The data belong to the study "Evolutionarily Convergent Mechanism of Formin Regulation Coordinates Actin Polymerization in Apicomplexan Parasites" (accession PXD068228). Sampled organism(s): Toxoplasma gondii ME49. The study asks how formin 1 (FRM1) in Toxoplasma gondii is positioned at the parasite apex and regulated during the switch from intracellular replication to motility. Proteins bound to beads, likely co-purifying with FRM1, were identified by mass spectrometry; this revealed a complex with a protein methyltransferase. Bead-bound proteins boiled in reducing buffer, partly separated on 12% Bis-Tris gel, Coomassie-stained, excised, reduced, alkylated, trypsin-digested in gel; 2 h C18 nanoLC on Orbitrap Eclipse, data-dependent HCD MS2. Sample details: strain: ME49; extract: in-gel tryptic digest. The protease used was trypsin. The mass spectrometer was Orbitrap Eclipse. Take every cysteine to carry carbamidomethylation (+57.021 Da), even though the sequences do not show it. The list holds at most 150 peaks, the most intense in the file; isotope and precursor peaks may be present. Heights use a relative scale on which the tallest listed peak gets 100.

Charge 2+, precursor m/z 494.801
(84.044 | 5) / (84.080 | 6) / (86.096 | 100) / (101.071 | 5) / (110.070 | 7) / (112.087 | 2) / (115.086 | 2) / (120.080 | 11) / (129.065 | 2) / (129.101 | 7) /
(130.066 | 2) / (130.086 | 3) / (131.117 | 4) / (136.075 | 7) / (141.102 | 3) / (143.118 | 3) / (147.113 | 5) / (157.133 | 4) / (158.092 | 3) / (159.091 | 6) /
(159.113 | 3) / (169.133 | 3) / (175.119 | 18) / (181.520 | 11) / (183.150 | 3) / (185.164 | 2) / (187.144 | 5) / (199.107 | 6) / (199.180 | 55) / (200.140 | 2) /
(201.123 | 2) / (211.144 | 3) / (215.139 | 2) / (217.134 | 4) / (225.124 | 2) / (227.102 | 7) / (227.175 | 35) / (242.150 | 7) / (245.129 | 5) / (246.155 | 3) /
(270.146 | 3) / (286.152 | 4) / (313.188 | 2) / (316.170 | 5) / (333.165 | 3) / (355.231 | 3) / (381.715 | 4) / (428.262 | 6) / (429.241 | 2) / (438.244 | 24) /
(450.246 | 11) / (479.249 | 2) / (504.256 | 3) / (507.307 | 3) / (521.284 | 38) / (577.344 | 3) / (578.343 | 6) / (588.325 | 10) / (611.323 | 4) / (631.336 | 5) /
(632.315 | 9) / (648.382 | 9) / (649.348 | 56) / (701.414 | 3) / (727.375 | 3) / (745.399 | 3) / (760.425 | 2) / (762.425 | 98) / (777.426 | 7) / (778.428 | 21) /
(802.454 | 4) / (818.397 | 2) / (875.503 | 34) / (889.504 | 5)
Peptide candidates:
1) ILLQAFQR | 99%
Modifications: none
Calculated monoisotopic mass: 987.5866 Da
Cleavages seen: 6 of 7
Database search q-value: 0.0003
Protein: WD domain, G-beta repeat-containing protein (TGME49_214200, S8ET28)
Species: Toxoplasma gondii
Measured neutral mass: 987.587 Da
Explained peaks:
  175.12 y1
  450.25 y3
  521.28 y4
  649.35 y5
  762.43 y6
  381.72 y6 2+
  875.50 y7
  227.18 b2
  158.09 y1-NH3
  286.15 y2-NH3
  504.26 y4-NH3
  632.32 y5-NH3
  745.40 y6-NH3
  199.18 a2
  242.15 int(LQ)
  313.19 int(LQA)
  355.23 int(LLQ)
  84.04 Q-NH3 immonium
  86.10 L/I immonium
  101.07 Q immonium
  112.09 R-NH3 immonium
  120.08 F immonium